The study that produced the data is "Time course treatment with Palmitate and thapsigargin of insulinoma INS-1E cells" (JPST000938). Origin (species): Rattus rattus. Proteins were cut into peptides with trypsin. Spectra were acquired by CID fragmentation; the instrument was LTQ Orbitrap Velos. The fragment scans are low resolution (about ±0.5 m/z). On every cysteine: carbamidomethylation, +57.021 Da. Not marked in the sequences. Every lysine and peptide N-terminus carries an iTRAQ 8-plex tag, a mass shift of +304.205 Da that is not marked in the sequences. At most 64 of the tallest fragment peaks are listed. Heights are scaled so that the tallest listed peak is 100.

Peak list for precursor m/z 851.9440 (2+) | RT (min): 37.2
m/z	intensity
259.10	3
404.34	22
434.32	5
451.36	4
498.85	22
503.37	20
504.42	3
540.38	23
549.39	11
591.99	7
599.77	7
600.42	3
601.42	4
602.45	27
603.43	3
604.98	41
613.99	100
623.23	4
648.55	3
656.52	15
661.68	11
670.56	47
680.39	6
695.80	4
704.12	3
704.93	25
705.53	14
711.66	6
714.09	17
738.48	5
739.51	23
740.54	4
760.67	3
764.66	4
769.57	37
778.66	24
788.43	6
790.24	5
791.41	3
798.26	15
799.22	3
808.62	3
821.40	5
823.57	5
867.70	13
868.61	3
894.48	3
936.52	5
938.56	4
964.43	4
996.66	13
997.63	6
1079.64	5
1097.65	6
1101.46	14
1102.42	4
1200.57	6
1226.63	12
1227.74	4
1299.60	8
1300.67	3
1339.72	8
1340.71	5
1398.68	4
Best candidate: VVVHQETEISEE (confident)
Modifications: only the fixed ones
Elemental formula: C66[13C]7H119N18[15N]O27
Mass error: +0.4 ppm
Explained intensity: 77%
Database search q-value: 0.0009
Protein match: Protein 4.1 (Epb41, A6ISR5)
Residues: 1017-1028
Precursor neutral mass: 1701.873 Da
Residues the ladder does not order: none
Peak identities: y2-H2O (259.10) | b1 (404.34) | b6++ (498.85) | b2 (503.37) | b2 isotope (504.42) | b7-H2O++ (540.38) | b7++ (549.39) | b3 (602.45) | b3 isotope (603.43) | b8-H2O++ (604.98) | b8++ (613.99) | b9++ (670.56) | b10-H2O++ (704.93) | b10++ (714.09) | b4 (739.51) | b4 isotope (740.54) | b11-H2O++ (769.57) | b11++ (778.66) | b5 (867.70) | b5 isotope (868.61) | y8 (964.43) | b6 (996.66) | b6 isotope (997.63) | b7-H2O (1079.64) | b7 (1097.65) | y9 (1101.46) | y9 isotope (1102.42) | y10 (1200.57) | b8 (1226.63) | b8 isotope (1227.74) | y11 (1299.60) | y11 isotope (1300.67) | b9 (1339.72) | b9 isotope (1340.71)